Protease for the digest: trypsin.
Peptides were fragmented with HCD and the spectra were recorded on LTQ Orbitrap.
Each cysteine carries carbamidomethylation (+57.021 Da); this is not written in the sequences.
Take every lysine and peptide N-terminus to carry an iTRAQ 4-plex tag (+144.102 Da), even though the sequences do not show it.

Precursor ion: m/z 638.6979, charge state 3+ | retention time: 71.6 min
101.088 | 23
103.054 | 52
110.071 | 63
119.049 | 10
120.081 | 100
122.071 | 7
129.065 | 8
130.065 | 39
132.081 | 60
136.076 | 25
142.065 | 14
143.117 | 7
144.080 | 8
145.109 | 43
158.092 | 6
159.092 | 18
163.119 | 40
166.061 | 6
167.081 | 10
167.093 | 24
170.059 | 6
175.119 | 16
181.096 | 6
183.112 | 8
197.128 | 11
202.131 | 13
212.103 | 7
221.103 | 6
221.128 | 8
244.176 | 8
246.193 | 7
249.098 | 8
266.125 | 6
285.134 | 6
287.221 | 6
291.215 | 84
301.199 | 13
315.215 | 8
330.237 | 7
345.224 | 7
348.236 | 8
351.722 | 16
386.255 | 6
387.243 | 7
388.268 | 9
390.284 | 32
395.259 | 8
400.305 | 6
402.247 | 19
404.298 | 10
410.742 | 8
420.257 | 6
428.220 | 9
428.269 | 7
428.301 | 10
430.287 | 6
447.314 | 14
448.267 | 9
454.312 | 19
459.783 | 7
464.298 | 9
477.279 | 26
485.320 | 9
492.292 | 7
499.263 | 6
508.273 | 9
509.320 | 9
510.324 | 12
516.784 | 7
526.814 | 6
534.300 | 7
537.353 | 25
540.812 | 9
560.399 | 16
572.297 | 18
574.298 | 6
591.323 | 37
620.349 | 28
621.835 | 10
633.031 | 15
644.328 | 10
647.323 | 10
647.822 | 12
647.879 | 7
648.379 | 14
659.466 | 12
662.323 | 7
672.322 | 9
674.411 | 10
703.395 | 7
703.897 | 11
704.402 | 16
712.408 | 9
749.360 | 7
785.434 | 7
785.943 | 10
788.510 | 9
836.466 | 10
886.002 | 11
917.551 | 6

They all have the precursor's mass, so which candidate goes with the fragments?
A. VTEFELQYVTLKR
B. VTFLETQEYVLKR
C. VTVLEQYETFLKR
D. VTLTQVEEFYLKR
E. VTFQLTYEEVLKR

The answer is E.

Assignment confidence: very high, 99%
Labelled peaks:
120.081 → imm(F)
145.109 → intact tag
620.349 → b4
136.076 → imm(Y)
560.399 → y3
704.402 → y10-NH3(2+) 13C2
175.119 → y1
633.031 → prec-NH3(3+)
447.314 → y2
659.466 → y4
703.897 → y10-NH3(2+) 13C
540.812 → y7(2+)
788.510 → y5
464.298 → a3
244.176 → b1
703.395 → y10-NH3(2+)
785.434 → y11(2+)
330.237 → y4(2+)
345.224 → b2
492.292 → b3
647.879 → y9(2+)
158.092 → y1-NH3
917.551 → y6
430.287 → y2-NH3